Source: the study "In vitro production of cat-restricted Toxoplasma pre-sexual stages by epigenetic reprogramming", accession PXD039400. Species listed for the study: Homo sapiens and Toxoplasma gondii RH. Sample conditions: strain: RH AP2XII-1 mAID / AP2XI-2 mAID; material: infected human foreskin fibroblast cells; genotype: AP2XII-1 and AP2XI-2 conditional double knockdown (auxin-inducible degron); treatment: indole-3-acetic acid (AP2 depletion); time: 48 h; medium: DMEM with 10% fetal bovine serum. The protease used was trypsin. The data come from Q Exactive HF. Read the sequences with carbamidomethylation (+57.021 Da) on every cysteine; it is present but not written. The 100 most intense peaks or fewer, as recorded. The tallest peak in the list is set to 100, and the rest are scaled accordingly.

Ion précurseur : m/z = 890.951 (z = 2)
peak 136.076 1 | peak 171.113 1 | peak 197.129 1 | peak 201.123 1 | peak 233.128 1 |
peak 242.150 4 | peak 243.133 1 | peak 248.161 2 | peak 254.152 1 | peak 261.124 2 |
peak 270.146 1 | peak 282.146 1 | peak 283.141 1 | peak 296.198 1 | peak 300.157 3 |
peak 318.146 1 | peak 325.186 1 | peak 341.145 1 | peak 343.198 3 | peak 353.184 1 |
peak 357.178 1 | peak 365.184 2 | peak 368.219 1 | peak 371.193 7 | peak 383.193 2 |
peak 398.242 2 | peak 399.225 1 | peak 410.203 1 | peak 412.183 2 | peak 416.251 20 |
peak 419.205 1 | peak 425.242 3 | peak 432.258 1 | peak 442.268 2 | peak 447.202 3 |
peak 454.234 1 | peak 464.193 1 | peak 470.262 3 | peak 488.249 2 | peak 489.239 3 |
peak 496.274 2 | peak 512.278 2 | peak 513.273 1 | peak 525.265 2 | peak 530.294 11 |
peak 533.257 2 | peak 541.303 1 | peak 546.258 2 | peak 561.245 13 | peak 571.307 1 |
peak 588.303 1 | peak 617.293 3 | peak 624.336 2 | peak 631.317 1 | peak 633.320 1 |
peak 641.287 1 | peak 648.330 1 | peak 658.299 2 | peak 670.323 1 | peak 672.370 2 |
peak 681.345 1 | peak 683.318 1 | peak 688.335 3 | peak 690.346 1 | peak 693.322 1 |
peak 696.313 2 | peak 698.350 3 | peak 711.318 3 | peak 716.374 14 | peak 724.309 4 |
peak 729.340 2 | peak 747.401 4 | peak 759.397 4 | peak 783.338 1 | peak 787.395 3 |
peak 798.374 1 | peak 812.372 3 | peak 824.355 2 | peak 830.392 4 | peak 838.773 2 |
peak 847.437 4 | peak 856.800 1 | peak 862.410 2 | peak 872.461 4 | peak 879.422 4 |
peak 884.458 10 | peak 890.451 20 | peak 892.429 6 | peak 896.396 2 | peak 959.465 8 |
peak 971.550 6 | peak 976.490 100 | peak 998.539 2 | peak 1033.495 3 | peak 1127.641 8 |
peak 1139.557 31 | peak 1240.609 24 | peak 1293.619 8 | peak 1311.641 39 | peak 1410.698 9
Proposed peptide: AGLEVATYPYWNPATK
Reliability: confident, 99%
Modifications: none
Formula: C84H121N19O24
Monoisotopic mass: 1779.8832 Da
Intensity explained: 70%
Cleavages seen: 10 of 15
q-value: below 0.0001
Precursor neutral mass: 1779.887 Da
Annotation:
y2	248.161
y4	416.251
y5	530.294
y6	716.374
y8	976.490
y9	1139.557
y10	1240.609
y11	1311.641
y12	1410.698
b3	242.150
b4	371.193
b5	470.262
b6	541.303
y4-H2O	398.242
y4-NH3	399.225
y5-NH3	513.273
y7-NH3	862.410
y8-NH3	959.465
y11-H2O	1293.619
b4-H2O	353.184
b7-H2O	624.336
b8-H2O	787.395
b9-H2O	884.458
a4	343.198
a5	442.268
internal GL	171.113
internal YP-CO	233.128
internal LE	243.133
internal YP	261.124
internal PAT	270.146
internal GLE-H2O	282.146
internal NPA	283.141
internal GLE	300.157
internal PYW	447.202
internal YWN	464.193
internal PYWN	561.245
internal PYWNP	658.299
internal PYWNPA	729.340
imm Y	136.076